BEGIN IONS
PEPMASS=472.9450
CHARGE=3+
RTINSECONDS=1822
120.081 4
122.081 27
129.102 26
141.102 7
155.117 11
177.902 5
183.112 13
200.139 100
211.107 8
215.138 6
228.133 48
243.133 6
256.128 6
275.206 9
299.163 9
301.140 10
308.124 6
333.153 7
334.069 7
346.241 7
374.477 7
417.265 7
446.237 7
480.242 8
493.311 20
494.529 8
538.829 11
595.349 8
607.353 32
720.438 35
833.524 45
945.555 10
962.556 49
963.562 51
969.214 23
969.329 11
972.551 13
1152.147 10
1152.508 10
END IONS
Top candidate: NLNIEILNFAKK [99%]
Elemental formula: C65H109N17O18 | Calculated mass: 1415.8136 Da | Precursor mass error: -0.3 ppm | Matched intensity: 69% | Bond coverage: 8 of 11 | Source protein: 60S ribosomal protein L7a (SS50377_15689, V6LKX0) | Observed mass: 1415.813 Da | Order taken from the database: N1-L2, N3-I4
Annotation: y2 at 275.206, y3 at 346.241, y4 at 493.311, y5 at 607.353, y6 at 720.438, y7 at 833.524, y7²⁺ at 417.265, y8 at 962.556, y10²⁺ at 595.349, b2 at 228.133, y1-H2O at 129.102, b2-NH3 at 211.107, a2 at 200.139, int IE-CO at 215.138, int IE at 243.133, int NFA at 333.153, int LNFA at 446.237, Imm-F at 120.081, y8+i at 963.562

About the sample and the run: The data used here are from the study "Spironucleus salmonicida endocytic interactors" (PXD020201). The sample comes from Spironucleus salmonicida. Native anti-HA co-immunoprecipitation from wild-type and HA-CHC transgenic S. salmonicida trophozoites without cross-linking; SDS-PAGE, Instant blue staining, in-gel trypsin digestion; label-free LC-MS/MS on Orbitrap Fusion Lumos; Scaffold spectral-count filtering. Conditions of this sample: extract: native anti-HA co-immunoprecipitation eluate. The proteins were cleaved with trypsin. The peptides were measured on Orbitrap Fusion Lumos.